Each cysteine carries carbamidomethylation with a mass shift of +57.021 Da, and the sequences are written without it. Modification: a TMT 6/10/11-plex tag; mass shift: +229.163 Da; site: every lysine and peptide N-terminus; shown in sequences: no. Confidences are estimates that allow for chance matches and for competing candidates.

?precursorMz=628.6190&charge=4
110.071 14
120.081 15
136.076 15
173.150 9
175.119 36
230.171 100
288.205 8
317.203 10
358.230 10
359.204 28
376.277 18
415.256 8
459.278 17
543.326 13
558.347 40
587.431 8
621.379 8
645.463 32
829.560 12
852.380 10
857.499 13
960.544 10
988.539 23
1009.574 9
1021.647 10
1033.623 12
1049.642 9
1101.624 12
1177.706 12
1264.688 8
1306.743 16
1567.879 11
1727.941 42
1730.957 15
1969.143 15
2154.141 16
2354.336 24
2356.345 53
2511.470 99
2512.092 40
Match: KIEGYQEFSAKPLASR
Assignment confidence: 0.90
PTMs: only the fixed ones
Elemental formula: C106[13C]12H190N25[15N]3O31
Monoisotopic mass: 2510.4465 Da
Matched intensity: 42%
Backbone bonds with an ion: 7 of 15
Protein match: AT-rich interactive domain-containing protein 5B (ARID5B, Q14865)
Protein positions: 496-511
Measured neutral mass: 2510.447 Da
Residues the ladder does not order: I2-E3, G4-Y5, F8-K11, P12-S15
Peak assignments:
110.071 14 "unassigned"
120.081 15 "imm(F)"
136.076 15 "imm(Y)"
173.150 9 "unassigned"
175.119 36 "y1"
230.171 100 "intact tag"
288.205 8 "unassigned"
317.203 10 "unassigned"
358.230 10 "unassigned"
359.204 28 "unassigned"
376.277 18 "unassigned"
415.256 8 "unassigned"
459.278 17 "unassigned"
543.326 13 "y5"
558.347 40 "unassigned"
587.431 8 "b1"
621.379 8 "unassigned"
645.463 32 "unassigned"
829.560 12 "b3"
852.380 10 "unassigned"
857.499 13 "unassigned"
960.544 10 "unassigned"
988.539 23 "unassigned"
1009.574 9 "unassigned"
1021.647 10 "a5"
1033.623 12 "unassigned"
1049.642 9 "b5"
1101.624 12 "unassigned"
1177.706 12 "b6"
1264.688 8 "unassigned"
1306.743 16 "b7"
1567.879 11 "unassigned"
1727.941 42 "unassigned"
1730.957 15 "unassigned"
1969.143 15 "b11"
2154.141 16 "unassigned"
2354.336 24 "unassigned"
2356.345 53 "unassigned"
2511.470 99 "precursor"
2512.092 40 "unassigned"

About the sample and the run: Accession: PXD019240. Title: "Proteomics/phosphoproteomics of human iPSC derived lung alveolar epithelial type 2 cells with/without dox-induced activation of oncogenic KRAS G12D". The sample is from Homo sapiens. The peptides come from proteins digested with trypsin. Mass spectrometer used: Q Exactive HF-X. Multiply charged fragments may be listed at their singly charged m/z, since the data were charge-deconvoluted.